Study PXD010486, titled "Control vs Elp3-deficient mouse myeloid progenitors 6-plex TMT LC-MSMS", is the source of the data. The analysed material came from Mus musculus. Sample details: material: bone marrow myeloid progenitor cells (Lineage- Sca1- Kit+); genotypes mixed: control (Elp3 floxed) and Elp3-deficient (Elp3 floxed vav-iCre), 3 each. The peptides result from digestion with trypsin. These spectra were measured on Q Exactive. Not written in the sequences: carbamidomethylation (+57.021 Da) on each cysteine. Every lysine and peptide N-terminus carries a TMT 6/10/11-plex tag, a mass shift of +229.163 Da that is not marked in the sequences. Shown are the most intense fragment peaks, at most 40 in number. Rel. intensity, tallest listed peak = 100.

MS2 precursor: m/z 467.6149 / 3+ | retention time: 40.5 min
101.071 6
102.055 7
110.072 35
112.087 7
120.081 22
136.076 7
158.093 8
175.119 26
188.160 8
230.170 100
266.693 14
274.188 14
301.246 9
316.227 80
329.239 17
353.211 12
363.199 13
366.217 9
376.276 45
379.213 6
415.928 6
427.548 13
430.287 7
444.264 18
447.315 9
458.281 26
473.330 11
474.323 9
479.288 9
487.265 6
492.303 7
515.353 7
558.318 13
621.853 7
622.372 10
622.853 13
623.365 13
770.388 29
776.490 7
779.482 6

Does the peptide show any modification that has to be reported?
No modifications to list.

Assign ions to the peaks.
  112.087 R-NH3 immonium
  230.170 cleaved tag
  266.693 y2^2
  301.246 a1
  316.227 y3^2
  329.239 b1
  376.276 y1
  444.264 b2
  479.288 y6^2
  515.353 y2-NH3
  770.388 b5

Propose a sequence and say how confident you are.
VDNPDVRK
Estimated confidence: near certain

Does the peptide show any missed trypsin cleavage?
No cut occurred after R7, so the count is 1.

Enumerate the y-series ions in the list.
y1, y2, y3 and y6.

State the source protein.
Hepatoma-derived growth factor-related protein 2 (Hdgfl2, Q3UMU9), residues 484 to 491.